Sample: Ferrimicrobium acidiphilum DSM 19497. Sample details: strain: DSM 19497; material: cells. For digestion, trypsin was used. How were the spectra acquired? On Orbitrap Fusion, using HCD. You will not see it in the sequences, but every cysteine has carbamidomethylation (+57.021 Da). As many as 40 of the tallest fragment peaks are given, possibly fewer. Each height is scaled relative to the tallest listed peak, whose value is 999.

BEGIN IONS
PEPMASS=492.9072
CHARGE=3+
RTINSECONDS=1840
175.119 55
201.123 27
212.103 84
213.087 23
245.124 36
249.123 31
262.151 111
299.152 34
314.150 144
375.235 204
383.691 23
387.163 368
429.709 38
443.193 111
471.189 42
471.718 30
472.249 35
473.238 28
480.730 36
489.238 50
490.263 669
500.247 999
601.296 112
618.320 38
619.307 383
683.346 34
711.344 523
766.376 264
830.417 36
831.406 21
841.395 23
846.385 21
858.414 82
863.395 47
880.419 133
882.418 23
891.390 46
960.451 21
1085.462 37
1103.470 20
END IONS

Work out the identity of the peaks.
175.119 = y1 | 201.123 = internal IS | 212.103 = internal PN | 245.124 = y2-17 | 262.151 = y2 | 299.152 = b5(2+) | 375.235 = y3 | 383.691 = y6(2+) | 387.163 = b3 | 429.709 = b7(2+) | 472.249 = y4-18 | 473.238 = y4-17 | 480.730 = y8-17(2+) | 489.238 = y8(2+) | 490.263 = y4 | 500.247 = b4 | 601.296 = y5-18 | 619.307 = y5 | 683.346 = a6 | 711.344 = b6 | 766.376 = y6 | 830.417 = a7 | 841.395 = b7-17 | 858.414 = b7 | 863.395 = y7-17 | 880.419 = y7 | 960.451 = y8-17 | 1085.462 = b9-17

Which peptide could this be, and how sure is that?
{"RDDLPNFQ[+0.9840]DISR": "almost certain, 99%"}

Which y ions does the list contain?
y1, y2, y3, y4, y5, y6, y7 and y8.

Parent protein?
Aspartyl/asparaginyl beta-hydroxylase (FEAC_21390, A0A0D8FS92), residues 90 to 101.